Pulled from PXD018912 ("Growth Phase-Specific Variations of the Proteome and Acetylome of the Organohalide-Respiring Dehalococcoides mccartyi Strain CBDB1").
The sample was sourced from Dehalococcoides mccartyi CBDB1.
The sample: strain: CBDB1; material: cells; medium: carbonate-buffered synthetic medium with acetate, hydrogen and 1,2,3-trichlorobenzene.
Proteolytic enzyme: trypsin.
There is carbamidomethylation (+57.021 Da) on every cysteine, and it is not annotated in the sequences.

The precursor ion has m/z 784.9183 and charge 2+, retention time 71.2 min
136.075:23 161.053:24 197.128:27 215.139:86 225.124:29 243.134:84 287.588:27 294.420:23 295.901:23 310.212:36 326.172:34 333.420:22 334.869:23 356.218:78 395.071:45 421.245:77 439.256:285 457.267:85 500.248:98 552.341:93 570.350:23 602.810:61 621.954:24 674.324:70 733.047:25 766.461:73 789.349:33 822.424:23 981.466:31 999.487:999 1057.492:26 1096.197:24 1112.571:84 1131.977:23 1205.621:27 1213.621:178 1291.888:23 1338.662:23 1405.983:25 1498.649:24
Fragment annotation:
| m/z | ion |
|---|---|
| 215.139 | a2 |
| 225.124 | b2-H2O |
| 243.134 | b2 |
| 326.172 | internal PLD |
| 356.218 | b3 |
| 439.256 | b4-H2O |
| 457.267 | b4 |
| 500.248 | y9 2+ |
| 552.341 | b5-H2O |
| 570.350 | b5 |
| 674.324 | y6 |
| 789.349 | y7 |
| 999.487 | y9 |
| 1112.571 | y10 |
| 1213.621 | y11 |
Best hit: EIITLPLDGQENAR
ID confidence: 90%
Modified residues: none
Formula: C67H113N19O24
Calculated monoisotopic mass: 1567.8206 Da
Share of listed intensity explained: 74%
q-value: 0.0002
Protein match: Malate dehydrogenase (mdh, Q3ZZJ7)
Organism: Dehalococcoides mccartyi
Precursor neutral mass: 1567.822 Da
Residues the ladder does not order: E1-I2, P6-L7, G9-R14